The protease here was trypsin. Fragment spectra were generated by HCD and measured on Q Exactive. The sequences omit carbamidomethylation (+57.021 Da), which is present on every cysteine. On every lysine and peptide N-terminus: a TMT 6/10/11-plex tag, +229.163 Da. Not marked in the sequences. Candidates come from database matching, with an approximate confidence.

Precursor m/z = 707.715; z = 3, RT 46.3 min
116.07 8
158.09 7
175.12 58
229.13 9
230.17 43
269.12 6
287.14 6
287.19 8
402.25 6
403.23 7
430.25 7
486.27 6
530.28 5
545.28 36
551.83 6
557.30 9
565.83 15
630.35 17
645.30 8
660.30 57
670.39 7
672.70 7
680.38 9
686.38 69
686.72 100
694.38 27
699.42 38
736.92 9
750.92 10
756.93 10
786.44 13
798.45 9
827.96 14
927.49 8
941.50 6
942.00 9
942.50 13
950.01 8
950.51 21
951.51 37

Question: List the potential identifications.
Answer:
1) GQ[+0.9840]EDLKEQLAM[+15.9949]VER - 95%

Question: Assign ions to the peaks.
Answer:
- y1, 175.12
- y3, 403.23
- b1, 287.19
- b3, 545.28
- b4, 660.30
- b6²⁺, 565.83
- b7²⁺, 630.35
- b8²⁺, 694.38
- b9²⁺, 750.92
- b10²⁺, 786.44
- y1-NH3, 158.09
- y2-NH3, 287.14
- y4-CH4SO, 486.27
- y5-CH4SO, 557.30
- y6-CH4SO, 670.39
- y7-CH4SO, 798.45
- y8-CH4SO, 927.49
- p-CH4SO³⁺, 686.38
- whole tag, 230.17
- p-CH4SO³⁺+i, 686.72

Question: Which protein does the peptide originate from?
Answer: Myosin-2 (Myh2, G3UW82), residues 1670 to 1683 (other genes whose proteins hold it: 1).

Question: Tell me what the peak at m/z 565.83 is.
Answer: Ion: b6²⁺. m/z: 565.83. Corresponds to the first 6 residues (GQEDLK), charge 2+.